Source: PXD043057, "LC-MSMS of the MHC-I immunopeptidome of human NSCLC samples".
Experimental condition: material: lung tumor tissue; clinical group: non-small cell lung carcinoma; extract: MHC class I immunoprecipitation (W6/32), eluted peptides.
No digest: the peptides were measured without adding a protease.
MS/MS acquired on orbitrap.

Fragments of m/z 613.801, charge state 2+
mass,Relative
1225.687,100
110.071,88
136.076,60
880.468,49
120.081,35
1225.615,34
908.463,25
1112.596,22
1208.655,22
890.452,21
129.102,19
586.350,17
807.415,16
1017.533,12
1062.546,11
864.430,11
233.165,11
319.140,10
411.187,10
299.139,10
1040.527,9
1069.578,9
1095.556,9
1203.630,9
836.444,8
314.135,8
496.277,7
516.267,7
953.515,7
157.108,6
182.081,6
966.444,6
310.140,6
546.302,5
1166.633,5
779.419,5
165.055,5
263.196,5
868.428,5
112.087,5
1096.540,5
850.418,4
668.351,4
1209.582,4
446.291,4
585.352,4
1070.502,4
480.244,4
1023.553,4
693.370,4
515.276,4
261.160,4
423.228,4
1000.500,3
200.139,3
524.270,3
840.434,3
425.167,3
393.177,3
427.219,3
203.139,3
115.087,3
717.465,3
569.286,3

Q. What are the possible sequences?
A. {"FLERFNTHY": "99%"}

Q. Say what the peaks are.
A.
immonium H 110.071
immonium Y 136.076
a7+ 880.468
immonium F 120.081
b7+ 908.463
b7-H2O+ 890.452
b6+ 807.415
a2+ 233.165
y2+ 319.140
y1+ 182.081
y7+ 966.444
b4+ 546.302
a6+ 779.419
immonium R-NH3 112.087
b5+ 693.370
b2+ 261.160
Probably co-isolated: RPWEVAQRAL, charge 2, m/z 613.34; its peaks: y2+ 203.139, b4+ 569.286, b5+ 668.351, b8+ 1023.553, y9+ 1069.578